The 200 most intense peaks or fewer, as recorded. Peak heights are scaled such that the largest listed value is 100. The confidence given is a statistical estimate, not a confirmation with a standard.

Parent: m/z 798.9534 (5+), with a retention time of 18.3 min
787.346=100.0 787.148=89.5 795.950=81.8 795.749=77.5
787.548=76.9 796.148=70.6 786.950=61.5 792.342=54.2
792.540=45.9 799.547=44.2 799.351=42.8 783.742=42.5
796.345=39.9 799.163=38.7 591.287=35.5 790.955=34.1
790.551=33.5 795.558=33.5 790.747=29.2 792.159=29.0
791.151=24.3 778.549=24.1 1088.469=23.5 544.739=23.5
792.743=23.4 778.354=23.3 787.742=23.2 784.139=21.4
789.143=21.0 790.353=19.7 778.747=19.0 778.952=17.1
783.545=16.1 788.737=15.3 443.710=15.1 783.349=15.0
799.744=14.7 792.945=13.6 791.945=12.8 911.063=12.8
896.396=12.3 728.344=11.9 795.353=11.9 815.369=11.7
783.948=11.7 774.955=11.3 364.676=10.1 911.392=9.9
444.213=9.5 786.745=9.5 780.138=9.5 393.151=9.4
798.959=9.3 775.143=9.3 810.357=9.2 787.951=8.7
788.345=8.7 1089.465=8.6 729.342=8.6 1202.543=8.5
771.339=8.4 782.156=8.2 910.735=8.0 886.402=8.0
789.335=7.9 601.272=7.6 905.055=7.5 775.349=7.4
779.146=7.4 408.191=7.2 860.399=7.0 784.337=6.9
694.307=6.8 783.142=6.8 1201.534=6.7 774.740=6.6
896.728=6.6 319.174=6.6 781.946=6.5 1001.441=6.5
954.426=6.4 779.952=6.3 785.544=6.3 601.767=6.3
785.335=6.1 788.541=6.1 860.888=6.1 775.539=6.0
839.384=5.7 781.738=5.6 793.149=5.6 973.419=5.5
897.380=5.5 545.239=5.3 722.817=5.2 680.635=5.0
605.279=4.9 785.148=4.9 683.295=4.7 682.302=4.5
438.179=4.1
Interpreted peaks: y3 +GSR (319.174), y6 +GQS (591.287), y7 +H (728.344), y7^2 (364.676), y8 +S (815.369), y8^2 (408.191), y9 +A (886.402), y9^2 (443.710), y10 +D (1001.441), y11 +S (1088.469), y11^2 (544.739), y17^2 (860.399), y20^3 +HSH (694.307), y27^3 (910.735), b19^3 (683.295), b4-17 (393.151), b9-17 (973.419), precursor-18^5 (795.353), precursor-17^5 (795.558), y9^2 iso1 (444.213), y11^2 iso1 (545.239), y7 iso1 (729.342), y27^3 iso1 (911.063), y27^3 iso2 (911.392), y11 iso1 (1089.465)
Top candidate: QGSHHEQSVDRSGHSGSHHSHTTSQGR[+0.9840]SDASHGQSGSR
Confidence: 55%
Competing matches: QGSHHEQSVDRSGHSGSHHSHTTSQGRSDASHGQSGSR as its M+1 isotope (15%); QGSHHEQSVDR[+0.9840]SGHSGSHHSHTTSQGRSDASHGQSGSR (5%); Q[+0.9840]GSHHEQSVDRSGHSGSHHSHTTSQGRSDASHGQSGSR (5%)

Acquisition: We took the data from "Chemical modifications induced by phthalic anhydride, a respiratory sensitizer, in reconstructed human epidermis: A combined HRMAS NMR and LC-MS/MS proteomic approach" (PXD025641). Species sampled: Homo sapiens. Recorded for this sample: material: reconstructed human epidermis; treatment: phthalic anhydride (13C). Proteolytic enzyme: trypsin. The data come from Q Exactive HF.